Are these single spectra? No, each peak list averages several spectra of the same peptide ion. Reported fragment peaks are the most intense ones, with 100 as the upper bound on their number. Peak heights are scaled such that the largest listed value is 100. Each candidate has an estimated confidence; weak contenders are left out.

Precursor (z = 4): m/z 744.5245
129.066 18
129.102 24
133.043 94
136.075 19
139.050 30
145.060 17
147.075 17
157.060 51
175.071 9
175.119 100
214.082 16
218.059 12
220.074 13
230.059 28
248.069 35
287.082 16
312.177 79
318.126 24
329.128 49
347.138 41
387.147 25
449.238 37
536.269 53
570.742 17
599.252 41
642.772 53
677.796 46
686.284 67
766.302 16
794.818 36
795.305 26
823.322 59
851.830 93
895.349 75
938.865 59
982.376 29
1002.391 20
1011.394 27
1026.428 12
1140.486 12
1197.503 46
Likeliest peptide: C[Carbamidomethyl]SVSSGGC[Carbamidomethyl]C[Carbamidomethyl]GSSSGGGC[Carbamidomethyl]SSGGGGC[Carbamidomethyl]C[Carbamidomethyl]LSHHR (high, 99%)
Elemental formula: C106H171N43O46S6
Calculated monoisotopic mass: 2974.0688 Da
Matched intensity: 82%
Protein: Late cornified envelope protein 1A (LCE1A, Q5T7P2)
Position in protein: 44-73
Order taken from the database: C1-S2, S4-G10, G23-L26
Peak assignments:
  175.12 y1
  312.18 y2
  449.24 y3
  536.27 y4
  1026.43 y8
  1140.49 y10
  570.74 y10++
  1197.50 y11
  599.25 y11++
  642.77 y12++
  686.28 y13++
  766.30 y14++
  794.82 y15++
  823.32 y16++
  851.83 y17++
  895.35 y18++
  938.87 y19++
  982.38 y20++
  248.07 b2
  347.14 b3
  1002.39 y21-NH3++
  230.06 b2-H2O
  329.13 b3-H2O
  133.04 a1
  220.07 a2
  145.06 internal-SG
  147.08 internal-SS-CO
  157.06 internal-SS-H2O
  175.07 internal-SS
  218.06 internal-GC[Carbamidomethyl]

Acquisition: Biological source: Homo sapiens. The fragments were produced by HCD.